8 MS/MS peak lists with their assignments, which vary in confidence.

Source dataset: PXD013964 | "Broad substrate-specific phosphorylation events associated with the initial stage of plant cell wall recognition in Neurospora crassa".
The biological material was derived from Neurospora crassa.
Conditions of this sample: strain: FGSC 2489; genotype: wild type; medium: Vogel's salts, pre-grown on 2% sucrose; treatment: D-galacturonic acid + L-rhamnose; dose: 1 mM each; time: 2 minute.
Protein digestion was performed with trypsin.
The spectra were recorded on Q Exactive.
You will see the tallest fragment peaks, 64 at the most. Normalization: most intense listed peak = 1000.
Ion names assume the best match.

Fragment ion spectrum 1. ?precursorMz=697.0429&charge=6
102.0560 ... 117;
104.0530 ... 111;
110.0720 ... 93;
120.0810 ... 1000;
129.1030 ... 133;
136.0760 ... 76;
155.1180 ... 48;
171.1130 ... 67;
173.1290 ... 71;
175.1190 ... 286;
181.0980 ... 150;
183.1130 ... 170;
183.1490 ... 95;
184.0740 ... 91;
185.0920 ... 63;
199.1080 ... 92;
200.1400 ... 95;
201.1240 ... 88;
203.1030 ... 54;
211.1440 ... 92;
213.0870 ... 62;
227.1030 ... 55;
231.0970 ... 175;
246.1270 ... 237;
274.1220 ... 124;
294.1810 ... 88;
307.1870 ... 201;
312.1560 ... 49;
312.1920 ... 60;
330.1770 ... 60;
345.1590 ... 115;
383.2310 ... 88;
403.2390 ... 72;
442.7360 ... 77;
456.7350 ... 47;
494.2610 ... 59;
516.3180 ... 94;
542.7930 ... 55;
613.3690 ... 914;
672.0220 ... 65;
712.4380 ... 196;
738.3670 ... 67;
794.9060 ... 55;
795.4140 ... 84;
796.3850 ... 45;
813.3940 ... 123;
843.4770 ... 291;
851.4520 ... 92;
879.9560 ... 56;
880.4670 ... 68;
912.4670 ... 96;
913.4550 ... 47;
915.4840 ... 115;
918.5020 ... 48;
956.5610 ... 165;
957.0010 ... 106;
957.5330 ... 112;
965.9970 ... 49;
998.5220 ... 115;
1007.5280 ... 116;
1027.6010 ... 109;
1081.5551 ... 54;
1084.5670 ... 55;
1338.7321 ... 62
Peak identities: {"120.08": "imm. F", "613.37": "y_5", "843.48": "y_7", "175.12": "y_1", "246.13": "a_2", "307.19": "y_5^2+", "712.44": "y_6", "231.10": "int. ET", "183.11": "int. TV-H2O", "956.56": "y_8", "181.10": "int. PT-H2O", "274.12": "b_2", "813.39": "b_7", "102.06": "imm. E", "1007.53": "b_19-H2O^2+", "915.48": "b_17^2+", "345.16": "b_3", "104.05": "imm. M", "1027.60": "y_9", "957.00": "b_18-H2O^2+", "912.47": "b_8", "183.15": "int. PL-CO", "200.14": "int. AK", "516.32": "y_4", "110.07": "imm. H", "199.11": "int. PT", "211.14": "int. PL", "851.45": "b_15^2+", "294.18": "int. PTL-H2O", "201.12": "int. TV", "383.23": "int. PTLA", "795.41": "b_14^2+ isotope", "173.13": "int. TV-CO", "738.37": "b_13^2+", "171.11": "int. LG", "185.09": "int. TT-H2O", "213.09": "int. ET-H2O", "312.19": "int. PTL", "879.96": "b_16^2+", "794.91": "b_14^2+", "227.10": "int. PE", "203.10": "int. TT", "1081.56": "b_20-NH3^2+", "966.00": "b_18^2+", "456.74": "b_8^2+"}
Peptide candidates: {"C[Carbamidomethyl]IAKPENVPETVHLLGATTFVTEVTEPTLALMVPLLDR isolated at M+2": 0.90}
Mods: carbamidomethylation on C1
Theoretical neutral mass: 4174.2058 Da
Source protein: Elongation factor 3 (NCU07922, Q7S9Z6)
Residues: 222-259
Species: Neurospora crassa
Observed mass: 4176.214 Da (M+2 peak)

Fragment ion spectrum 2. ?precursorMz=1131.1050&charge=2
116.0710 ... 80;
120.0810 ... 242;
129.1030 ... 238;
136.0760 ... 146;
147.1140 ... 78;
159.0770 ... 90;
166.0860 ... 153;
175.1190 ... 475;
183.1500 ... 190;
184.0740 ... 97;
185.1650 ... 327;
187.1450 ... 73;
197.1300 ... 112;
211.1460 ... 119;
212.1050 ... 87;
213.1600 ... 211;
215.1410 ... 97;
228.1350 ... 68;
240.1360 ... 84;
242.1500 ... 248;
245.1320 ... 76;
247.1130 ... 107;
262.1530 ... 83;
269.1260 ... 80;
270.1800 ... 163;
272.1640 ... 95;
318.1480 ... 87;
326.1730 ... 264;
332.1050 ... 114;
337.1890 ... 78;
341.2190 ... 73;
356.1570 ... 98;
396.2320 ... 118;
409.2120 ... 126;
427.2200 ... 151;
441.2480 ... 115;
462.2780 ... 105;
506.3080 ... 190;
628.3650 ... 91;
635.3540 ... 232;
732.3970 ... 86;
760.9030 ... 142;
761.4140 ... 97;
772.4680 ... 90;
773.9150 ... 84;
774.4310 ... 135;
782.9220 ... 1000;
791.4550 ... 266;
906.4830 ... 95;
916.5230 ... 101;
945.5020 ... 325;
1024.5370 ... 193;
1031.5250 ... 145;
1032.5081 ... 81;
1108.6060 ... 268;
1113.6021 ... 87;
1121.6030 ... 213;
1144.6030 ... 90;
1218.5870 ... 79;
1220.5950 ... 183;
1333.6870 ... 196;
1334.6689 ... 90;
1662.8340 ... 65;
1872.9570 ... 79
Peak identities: {"782.92": "y_13^2+", "175.12": "y_1", "185.17": "a_2", "945.50": "y_16^2+", "791.46": "y_6", "326.17": "int. PID", "120.08": "imm. F", "635.35": "y_5", "1121.60": "parent-H2O^2+", "213.16": "b_2", "1333.69": "y_11-NH3", "1024.54": "y_18^2+", "183.15": "int. PI-CO", "506.31": "y_4", "1220.60": "y_10-NH3", "270.18": "b_3", "427.22": "int. TPID", "774.43": "y_6-NH3", "211.15": "int. PI", "197.13": "int. TI-H2O", "215.14": "int. TI", "906.48": "y_7", "159.08": "int. GT", "732.40": "y_12^2+", "773.92": "y_13-H2O^2+", "1872.96": "y_16-NH3", "187.15": "int. TI-CO", "1662.83": "y_14-NH3"}
Peptide candidates: {"VLGTPIDTIITTEDRELFAR isolated at M+1": 0.99}
Mods: none
Theoretical neutral mass: 2259.2111 Da
Source protein: Multifunctional protein pyr-3 (pyr-3, Q7S8A6)
Residues: 546-565
Species: Neurospora crassa
Observed mass: 2260.195 Da (M+1 peak)

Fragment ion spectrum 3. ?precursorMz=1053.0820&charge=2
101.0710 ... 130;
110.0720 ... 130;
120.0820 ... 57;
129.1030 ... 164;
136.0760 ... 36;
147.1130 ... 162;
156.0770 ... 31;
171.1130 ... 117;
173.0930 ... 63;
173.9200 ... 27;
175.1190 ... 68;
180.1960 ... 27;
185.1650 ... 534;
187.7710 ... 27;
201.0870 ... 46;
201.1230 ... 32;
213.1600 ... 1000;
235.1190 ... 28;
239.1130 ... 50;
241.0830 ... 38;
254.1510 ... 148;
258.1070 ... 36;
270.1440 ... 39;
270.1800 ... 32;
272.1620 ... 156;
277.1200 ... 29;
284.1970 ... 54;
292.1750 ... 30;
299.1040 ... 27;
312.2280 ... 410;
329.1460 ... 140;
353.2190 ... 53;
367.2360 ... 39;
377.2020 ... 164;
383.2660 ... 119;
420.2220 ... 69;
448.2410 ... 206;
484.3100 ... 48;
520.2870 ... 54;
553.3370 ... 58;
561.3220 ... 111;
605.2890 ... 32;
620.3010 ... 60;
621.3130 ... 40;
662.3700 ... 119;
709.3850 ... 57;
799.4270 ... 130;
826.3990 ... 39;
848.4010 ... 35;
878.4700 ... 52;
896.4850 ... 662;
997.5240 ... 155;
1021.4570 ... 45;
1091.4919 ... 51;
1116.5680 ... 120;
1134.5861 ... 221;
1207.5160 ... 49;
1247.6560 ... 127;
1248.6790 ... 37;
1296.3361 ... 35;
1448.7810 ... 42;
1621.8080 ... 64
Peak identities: {"213.16": "b_2", "896.49": "y_8", "185.17": "a_2", "312.23": "b_3", "1134.59": "y_10", "448.24": "y_4", "377.20": "y_3", "129.10": "y_1-H2O", "147.11": "y_1", "272.16": "y_2-H2O", "997.52": "y_9", "799.43": "y_7", "110.07": "imm. H", "1247.66": "y_11", "1116.57": "y_10-H2O", "383.27": "b_4", "662.37": "y_6", "171.11": "int. VA", "561.32": "y_5", "173.09": "int. AT", "553.34": "b_6-H2O", "284.20": "int. IVA", "520.29": "int. PHTLA", "878.47": "y_8-H2O", "239.11": "int. HT", "484.31": "b_5", "201.12": "int. SL", "235.12": "int. PH"}
Peptide candidates: {"VIVATSSSLIHTPHTLASE[Methyl]K": 0.90}
Mods: methylation on E19
Theoretical neutral mass: 2104.1528 Da
Source protein: 5-methyltetrahydropteroyltriglutamate--homocysteine S-methyltransferase (met-8, Q1K5P6)
Residues: 325-344
Species: Neurospora crassa
Observed mass: 2104.149 Da

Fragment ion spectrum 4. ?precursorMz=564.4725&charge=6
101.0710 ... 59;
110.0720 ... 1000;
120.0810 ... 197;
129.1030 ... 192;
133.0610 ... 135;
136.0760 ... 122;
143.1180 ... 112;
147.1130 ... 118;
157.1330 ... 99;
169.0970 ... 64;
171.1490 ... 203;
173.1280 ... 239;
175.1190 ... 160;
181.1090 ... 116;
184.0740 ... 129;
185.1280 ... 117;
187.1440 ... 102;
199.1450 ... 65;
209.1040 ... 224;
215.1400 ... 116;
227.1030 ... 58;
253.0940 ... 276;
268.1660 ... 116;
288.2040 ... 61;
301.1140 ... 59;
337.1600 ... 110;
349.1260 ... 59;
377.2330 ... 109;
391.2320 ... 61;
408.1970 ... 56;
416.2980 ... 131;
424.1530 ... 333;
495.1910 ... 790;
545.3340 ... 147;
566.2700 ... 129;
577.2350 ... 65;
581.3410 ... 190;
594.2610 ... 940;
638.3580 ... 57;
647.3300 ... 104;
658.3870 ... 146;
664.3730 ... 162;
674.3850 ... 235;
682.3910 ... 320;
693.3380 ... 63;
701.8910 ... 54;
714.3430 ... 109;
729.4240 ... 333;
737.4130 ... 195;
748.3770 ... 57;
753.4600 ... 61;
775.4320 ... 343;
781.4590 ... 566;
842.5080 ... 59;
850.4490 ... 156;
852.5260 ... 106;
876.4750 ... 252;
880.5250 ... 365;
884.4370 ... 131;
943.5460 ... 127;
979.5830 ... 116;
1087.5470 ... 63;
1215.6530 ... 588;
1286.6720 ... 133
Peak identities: {"110.07": "imm. H", "594.26": "b_6", "495.19": "b_5", "1215.65": "y_10", "775.43": "y_6", "424.15": "b_4", "682.39": "int. PLRVDT", "253.09": "b_2", "876.48": "y_7", "674.39": "y_5", "209.10": "int. HA", "171.15": "int. VV-CO", "129.10": "y_1-H2O", "581.34": "int. PLRVD", "545.33": "y_4", "1286.67": "y_11", "416.30": "y_3", "184.07": "b_3^2+", "566.27": "a_6", "147.11": "y_1", "181.11": "int. HA-CO", "215.14": "int. IT", "337.16": "int. AQH", "187.14": "int. IT-CO", "199.15": "int. VV", "577.24": "b_6-NH3", "169.10": "int. AP", "693.34": "b_7", "349.13": "b_3-H2O", "101.07": "imm. Q", "227.10": "int. PE", "408.20": "int. AQHA"}
Peptide candidates: {"HDNGAVVPLRVDTVVVSAQHAPEITTEELRK isolated at M+1": 0.90}
Mods: none
Theoretical neutral mass: 3379.7848 Da
Source protein: S-adenosylmethionine synthase (eth-1, P48466)
Residues: 189-219
Species: Neurospora crassa
Observed mass: 3380.791 Da (M+1 peak)

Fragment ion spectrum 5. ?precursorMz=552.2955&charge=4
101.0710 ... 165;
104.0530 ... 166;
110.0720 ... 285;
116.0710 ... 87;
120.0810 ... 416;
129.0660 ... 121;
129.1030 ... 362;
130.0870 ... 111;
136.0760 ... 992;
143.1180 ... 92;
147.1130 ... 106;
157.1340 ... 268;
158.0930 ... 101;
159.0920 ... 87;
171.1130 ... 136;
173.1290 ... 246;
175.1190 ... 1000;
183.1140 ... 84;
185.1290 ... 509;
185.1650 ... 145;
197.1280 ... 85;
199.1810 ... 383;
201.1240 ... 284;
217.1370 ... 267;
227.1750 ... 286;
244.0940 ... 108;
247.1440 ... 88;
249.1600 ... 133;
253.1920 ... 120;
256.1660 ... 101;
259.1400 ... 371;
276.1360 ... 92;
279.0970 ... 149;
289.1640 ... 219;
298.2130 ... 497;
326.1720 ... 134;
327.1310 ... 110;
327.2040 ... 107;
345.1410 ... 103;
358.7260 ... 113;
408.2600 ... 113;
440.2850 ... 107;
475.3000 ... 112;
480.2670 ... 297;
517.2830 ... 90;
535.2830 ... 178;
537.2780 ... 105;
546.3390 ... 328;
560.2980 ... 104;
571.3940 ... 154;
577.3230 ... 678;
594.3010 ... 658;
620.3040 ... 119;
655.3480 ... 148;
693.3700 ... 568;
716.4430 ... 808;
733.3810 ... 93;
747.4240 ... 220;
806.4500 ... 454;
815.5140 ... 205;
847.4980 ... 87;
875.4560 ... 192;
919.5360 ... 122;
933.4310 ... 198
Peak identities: {"175.12": "y_1", "136.08": "imm. Y", "716.44": "y_7", "546.34": "y_5", "815.51": "y_8", "933.43": "b_7", "655.35": "b_5", "358.73": "y_7^2+", "408.26": "y_8^2+", "475.30": "y_4", "244.09": "int. GAD", "345.14": "int. GADT", "158.09": "y_1-NH3"}
Peptide candidates: {"KYYSIYDLGADTVGIATAKR isolated at M+1": 0.90}
Mods: none
Theoretical neutral mass: 2204.1477 Da
Source protein: Vacuolar protease A (pep-4, Q01294)
Residues: 377-396
Species: Neurospora crassa
Observed mass: 2205.153 Da (M+1 peak)

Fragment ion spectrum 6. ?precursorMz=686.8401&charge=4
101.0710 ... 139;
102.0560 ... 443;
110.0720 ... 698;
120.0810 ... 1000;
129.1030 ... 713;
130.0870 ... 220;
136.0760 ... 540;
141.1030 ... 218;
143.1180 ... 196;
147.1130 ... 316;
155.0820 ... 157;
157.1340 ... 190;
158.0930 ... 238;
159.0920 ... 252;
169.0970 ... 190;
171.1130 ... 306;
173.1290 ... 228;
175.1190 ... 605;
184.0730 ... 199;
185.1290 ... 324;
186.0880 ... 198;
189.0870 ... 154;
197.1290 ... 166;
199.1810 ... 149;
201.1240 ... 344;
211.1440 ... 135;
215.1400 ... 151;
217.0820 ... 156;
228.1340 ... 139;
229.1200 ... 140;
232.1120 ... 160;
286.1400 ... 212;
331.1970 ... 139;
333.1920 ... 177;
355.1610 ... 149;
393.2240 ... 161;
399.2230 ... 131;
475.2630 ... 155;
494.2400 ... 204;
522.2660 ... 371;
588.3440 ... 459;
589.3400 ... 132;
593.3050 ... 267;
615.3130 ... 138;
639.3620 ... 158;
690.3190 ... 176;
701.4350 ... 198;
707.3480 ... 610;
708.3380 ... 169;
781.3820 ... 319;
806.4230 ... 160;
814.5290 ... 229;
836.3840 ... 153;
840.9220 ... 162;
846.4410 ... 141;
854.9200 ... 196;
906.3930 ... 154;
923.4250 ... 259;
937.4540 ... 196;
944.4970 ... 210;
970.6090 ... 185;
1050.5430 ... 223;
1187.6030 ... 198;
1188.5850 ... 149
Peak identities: none made
Peptide candidates: unidentified
Observed mass: 2743.331 Da

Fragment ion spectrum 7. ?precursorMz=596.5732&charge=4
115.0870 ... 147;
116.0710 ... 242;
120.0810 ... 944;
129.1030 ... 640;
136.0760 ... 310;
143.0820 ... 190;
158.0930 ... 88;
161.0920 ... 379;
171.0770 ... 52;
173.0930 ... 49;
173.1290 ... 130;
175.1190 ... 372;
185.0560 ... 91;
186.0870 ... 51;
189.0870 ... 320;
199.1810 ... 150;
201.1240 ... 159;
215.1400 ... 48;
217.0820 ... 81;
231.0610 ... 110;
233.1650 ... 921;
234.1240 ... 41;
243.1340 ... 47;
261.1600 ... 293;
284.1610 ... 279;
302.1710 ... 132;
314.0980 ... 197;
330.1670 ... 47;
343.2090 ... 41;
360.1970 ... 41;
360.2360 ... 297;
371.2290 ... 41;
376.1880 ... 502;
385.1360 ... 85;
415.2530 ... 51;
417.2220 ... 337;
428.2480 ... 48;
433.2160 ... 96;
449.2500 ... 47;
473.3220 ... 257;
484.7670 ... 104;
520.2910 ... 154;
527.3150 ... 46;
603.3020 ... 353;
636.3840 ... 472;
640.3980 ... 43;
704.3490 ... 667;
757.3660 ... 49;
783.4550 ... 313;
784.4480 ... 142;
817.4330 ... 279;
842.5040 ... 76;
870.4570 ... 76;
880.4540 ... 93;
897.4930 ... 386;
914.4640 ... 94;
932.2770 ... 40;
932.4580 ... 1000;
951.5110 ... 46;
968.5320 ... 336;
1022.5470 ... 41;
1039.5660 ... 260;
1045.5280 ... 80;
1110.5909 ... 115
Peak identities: {"120.08": "imm. F", "636.38": "y_5", "897.49": "y_7", "161.09": "a_2", "175.12": "y_1", "968.53": "y_8", "189.09": "b_2", "783.46": "y_6", "136.08": "imm. Y", "360.24": "y_3", "284.16": "b_3-H2O", "1039.57": "y_9", "473.32": "y_4", "143.08": "int. AA", "201.12": "int. SL", "520.29": "y_9^2+", "115.09": "int. AA-CO", "302.17": "b_3", "173.13": "int. SL-CO", "1110.59": "y_10", "231.06": "int. DD", "484.77": "y_8^2+", "158.09": "y_1-NH3", "217.08": "int. DT", "842.50": "b_8", "171.08": "b_2-H2O", "186.09": "int. AN", "415.25": "b_4", "173.09": "int. TA", "215.14": "int. IE-CO", "428.25": "int. KIEG", "243.13": "int. IE", "449.25": "y_7^2+", "951.51": "y_8-NH3", "371.23": "int. KIE", "343.21": "y_3-NH3", "1022.55": "y_9-NH3"}
Peptide candidates: {"TSLIKIEGVDDTAAANFYLGKR isolated at M+1": 0.99}
Mods: none
Theoretical neutral mass: 2381.2591 Da
Source protein: 60S ribosomal protein L33 (NCU09109, Q7S156)
Residues: 29-50
Species: Neurospora crassa
Observed mass: 2382.264 Da (M+1 peak)

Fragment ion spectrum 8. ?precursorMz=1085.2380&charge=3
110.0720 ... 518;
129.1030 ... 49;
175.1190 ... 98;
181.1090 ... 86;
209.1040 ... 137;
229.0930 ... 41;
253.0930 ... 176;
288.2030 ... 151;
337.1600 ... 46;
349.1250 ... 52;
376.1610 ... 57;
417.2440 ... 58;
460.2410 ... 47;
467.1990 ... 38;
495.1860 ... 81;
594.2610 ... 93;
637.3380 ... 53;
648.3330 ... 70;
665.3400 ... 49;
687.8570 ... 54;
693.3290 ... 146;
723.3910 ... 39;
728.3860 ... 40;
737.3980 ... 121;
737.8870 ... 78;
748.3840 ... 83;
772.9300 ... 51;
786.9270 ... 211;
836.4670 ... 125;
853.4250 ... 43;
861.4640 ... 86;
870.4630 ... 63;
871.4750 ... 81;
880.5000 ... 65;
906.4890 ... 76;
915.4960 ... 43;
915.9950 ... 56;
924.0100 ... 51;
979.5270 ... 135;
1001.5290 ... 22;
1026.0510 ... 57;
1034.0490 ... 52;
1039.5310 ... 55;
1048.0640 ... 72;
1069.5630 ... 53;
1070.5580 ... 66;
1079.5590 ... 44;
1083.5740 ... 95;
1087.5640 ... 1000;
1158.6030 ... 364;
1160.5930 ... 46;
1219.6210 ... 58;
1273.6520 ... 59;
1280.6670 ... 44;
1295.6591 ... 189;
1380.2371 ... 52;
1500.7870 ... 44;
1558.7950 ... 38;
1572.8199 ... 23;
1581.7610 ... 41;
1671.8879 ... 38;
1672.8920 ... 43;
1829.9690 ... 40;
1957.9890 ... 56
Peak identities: {"1087.56": "y_9", "110.07": "imm. H", "1158.60": "y_10", "786.93": "b_15^2+", "1295.66": "y_11", "253.09": "b_2", "288.20": "y_2", "693.33": "b_7", "209.10": "int. HA", "979.53": "b_19^2+", "836.47": "b_16^2+", "737.40": "b_14^2+", "175.12": "y_1", "1083.57": "b_21^2+", "594.26": "b_6", "181.11": "int. HA-CO", "861.46": "y_7", "748.38": "y_6", "495.19": "b_5", "871.48": "b_17-NH3^2+", "906.49": "b_18-H2O^2+", "1048.06": "b_20^2+", "648.33": "y_11^2+", "1070.56": "y_9-H2O isotope", "1273.65": "b_12", "417.24": "y_3", "916.00": "b_18^2+ isotope", "1039.53": "b_20-NH3^2+", "687.86": "b_13^2+", "1069.56": "y_9-H2O", "637.34": "b_12^2+", "349.13": "b_3-H2O", "665.34": "a_7", "337.16": "int. AQH", "1280.67": "y_23^2+", "1500.79": "y_28^2+", "1672.89": "b_16 isotope", "915.50": "b_18^2+", "1581.76": "y_14", "728.39": "b_14-H2O^2+", "1829.97": "b_18", "467.20": "a_5", "1671.89": "b_16", "1572.82": "b_15"}
Peptide candidates: {"HDNGAVVPLRVDTVVVSAQHAPEITTEELR isolated at M+1": 0.99}
Mods: none
Theoretical neutral mass: 3251.6899 Da
Source protein: S-adenosylmethionine synthase (eth-1, P48466)
Residues: 189-218
Species: Neurospora crassa
Observed mass: 3252.692 Da (M+1 peak)